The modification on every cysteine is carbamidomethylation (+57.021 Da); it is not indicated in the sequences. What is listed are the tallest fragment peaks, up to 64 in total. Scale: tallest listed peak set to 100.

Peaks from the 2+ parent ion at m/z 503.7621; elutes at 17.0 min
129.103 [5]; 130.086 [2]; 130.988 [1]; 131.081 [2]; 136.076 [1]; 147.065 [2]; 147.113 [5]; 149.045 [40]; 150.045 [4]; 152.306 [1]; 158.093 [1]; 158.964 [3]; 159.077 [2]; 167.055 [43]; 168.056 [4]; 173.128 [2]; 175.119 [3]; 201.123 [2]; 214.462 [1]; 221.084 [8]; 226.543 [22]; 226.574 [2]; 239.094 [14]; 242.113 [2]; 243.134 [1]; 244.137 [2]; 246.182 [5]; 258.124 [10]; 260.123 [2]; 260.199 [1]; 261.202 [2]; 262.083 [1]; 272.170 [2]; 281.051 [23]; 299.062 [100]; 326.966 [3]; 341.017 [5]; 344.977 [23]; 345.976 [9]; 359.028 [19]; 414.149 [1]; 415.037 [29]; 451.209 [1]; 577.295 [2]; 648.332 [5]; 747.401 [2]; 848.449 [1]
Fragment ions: y1 175.119, y5 577.295, y6 648.332, y7 747.401, y8 848.449, b2 159.077, b3 260.123, y1-NH3 158.093, b3-H2O 242.113, a2 131.081
First choice: SATVASVESR
Certainty: 90%
Molecular formula: C40H71N13O17 | Calculated mass: 1005.5091 Da | Mass error: +0.6 ppm | Cleavages seen: 5 of 9 | Measured neutral mass: 1005.510 Da

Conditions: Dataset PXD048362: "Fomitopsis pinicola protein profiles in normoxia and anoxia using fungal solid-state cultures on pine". The sample was obtained from Fomitopsis pinicola. Shotgun proteomics compared the brown-rot fungus Fomitopsis pinicola grown in solid-state culture on pine wood under normoxia (air) and anoxia (nitrogen). The aim was to characterise the molecular changes, including wood-degrading enzymes, induced by each atmosphere. The digest was prepared with trypsin. Instrument: Orbitrap Exploris 480.